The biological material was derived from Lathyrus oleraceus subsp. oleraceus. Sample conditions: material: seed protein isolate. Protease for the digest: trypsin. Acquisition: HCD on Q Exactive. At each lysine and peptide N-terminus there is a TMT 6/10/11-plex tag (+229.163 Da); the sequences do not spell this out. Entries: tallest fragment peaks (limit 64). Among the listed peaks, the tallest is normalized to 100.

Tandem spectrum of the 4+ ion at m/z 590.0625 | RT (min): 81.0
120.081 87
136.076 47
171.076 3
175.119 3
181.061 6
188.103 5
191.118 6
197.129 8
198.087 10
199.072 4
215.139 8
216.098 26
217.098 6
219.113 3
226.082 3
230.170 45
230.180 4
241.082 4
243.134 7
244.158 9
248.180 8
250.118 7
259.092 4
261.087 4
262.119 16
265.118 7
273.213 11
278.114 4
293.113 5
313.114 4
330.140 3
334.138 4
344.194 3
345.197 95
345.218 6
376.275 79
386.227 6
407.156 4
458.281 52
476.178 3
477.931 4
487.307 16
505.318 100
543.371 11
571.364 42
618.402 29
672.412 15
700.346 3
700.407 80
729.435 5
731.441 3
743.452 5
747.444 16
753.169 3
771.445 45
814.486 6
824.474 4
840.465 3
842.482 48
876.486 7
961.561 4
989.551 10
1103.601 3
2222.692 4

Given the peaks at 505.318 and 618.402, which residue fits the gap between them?
The gap amounts to 113.084; the matching residue is leucine or isoleucine (L/I) at residue mass 113.084.

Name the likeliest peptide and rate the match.
N(deam)ILEAAFNTNYEEIEK
Chance of being right: 99%

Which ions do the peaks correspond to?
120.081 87 immonium F
136.076 47 immonium Y
171.076 3 unknown
175.119 3 unknown
181.061 6 unknown
188.103 5 internal NT-CO
191.118 6 internal AF-CO
197.129 8 unknown
198.087 10 internal NT-H2O
199.072 4 unknown
215.139 8 internal LE-CO
216.098 26 internal NT
217.098 6 unknown
219.113 3 internal AF
226.082 3 unknown
230.170 45 cleaved tag
230.180 4 unknown
241.082 4 internal EE-H2O
243.134 7 internal LE
244.158 9 y2-H2O++
248.180 8 unknown
250.118 7 internal NY-CO
259.092 4 internal EE
261.087 4 unknown
262.119 16 internal FN
265.118 7 internal YE-CO
273.213 11 unknown
278.114 4 internal NY
293.113 5 internal YE
313.114 4 unknown
330.140 3 internal NTN
334.138 4 unknown
344.194 3 unknown
345.197 95 b1
345.218 6 unknown
376.275 79 y1
386.227 6 unknown
407.156 4 internal NYE
458.281 52 b2
476.178 3 unknown
477.931 4 unknown
487.307 16 y2-H2O
505.318 100 y2
543.371 11 a3
571.364 42 b3
618.402 29 y3
672.412 15 a4
700.346 3 unknown
700.407 80 b4
729.435 5 y4-H2O
731.441 3 unknown
743.452 5 a5
747.444 16 y4
753.169 3 unknown
771.445 45 b5
814.486 6 a6
824.474 4 b6-H2O
840.465 3 unknown
842.482 48 b6
876.486 7 y5
961.561 4 a7
989.551 10 b7
1103.601 3 b8
2222.692 4 unknown